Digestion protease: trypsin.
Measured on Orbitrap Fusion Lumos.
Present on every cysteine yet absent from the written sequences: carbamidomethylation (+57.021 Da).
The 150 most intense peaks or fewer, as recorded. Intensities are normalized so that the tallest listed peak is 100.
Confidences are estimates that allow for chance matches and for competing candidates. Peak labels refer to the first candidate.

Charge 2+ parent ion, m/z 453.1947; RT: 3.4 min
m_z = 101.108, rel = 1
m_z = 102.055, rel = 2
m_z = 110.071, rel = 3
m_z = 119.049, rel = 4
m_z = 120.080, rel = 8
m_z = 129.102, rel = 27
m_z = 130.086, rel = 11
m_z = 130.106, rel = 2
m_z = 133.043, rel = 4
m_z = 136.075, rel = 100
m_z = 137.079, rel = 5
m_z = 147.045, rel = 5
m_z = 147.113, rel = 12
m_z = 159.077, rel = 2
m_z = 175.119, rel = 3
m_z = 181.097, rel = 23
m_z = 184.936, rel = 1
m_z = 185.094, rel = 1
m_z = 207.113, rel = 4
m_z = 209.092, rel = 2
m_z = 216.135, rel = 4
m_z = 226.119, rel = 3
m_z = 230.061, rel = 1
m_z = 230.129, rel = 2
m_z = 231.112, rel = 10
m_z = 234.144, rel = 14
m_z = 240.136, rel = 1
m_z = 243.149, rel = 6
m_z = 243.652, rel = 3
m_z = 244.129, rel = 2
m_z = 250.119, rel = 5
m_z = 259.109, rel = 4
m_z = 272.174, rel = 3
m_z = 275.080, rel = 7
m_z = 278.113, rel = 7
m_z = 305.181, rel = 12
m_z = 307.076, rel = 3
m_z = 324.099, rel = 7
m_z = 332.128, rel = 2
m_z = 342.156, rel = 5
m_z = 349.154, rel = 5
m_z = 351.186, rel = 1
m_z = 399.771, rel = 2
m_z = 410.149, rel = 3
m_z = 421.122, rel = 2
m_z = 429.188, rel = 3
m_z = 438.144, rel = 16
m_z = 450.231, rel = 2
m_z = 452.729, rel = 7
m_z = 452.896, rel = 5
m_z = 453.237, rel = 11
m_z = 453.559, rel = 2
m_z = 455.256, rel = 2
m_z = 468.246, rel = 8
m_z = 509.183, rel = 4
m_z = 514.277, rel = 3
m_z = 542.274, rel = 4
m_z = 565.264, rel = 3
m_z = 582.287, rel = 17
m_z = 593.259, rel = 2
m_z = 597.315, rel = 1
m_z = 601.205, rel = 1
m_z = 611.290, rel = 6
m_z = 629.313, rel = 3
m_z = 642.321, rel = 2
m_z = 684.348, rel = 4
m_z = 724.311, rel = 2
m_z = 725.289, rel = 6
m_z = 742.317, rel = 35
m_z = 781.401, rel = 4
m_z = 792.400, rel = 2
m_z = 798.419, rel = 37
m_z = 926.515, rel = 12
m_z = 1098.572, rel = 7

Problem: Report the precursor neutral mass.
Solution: (m/z − 1.00728) × 2 = 904.375 Da.

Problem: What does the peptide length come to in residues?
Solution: 7 amino acid residues.

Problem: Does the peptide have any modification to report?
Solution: No, none to report.

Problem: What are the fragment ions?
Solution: 147.11 -> y1, 234.14 -> y2, 305.18 -> y3, 468.25 -> y4, 582.29 -> y5, 742.32 -> y6, 324.10 -> b2, 438.14 -> b3, 601.21 -> b4, 129.10 -> y1-H2O, 130.09 -> y1-NH3, 216.14 -> y2-H2O, 450.23 -> y4-H2O, 565.26 -> y5-NH3, 724.31 -> y6-H2O, 725.29 -> y6-NH3, 410.15 -> a3, 159.08 -> internal AS, 250.12 -> internal NY-CO, 275.08 -> internal CN, 278.11 -> internal NY, 509.18 -> internal CNYA, 101.11 -> imm. K, 133.04 -> imm. C(cam), 136.08 -> imm. Y, 130.11 -> y1-H2O iso1, 137.08 -> imm. Y iso1

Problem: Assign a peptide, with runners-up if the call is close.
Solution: YCNYASK
Conf.: high, 99%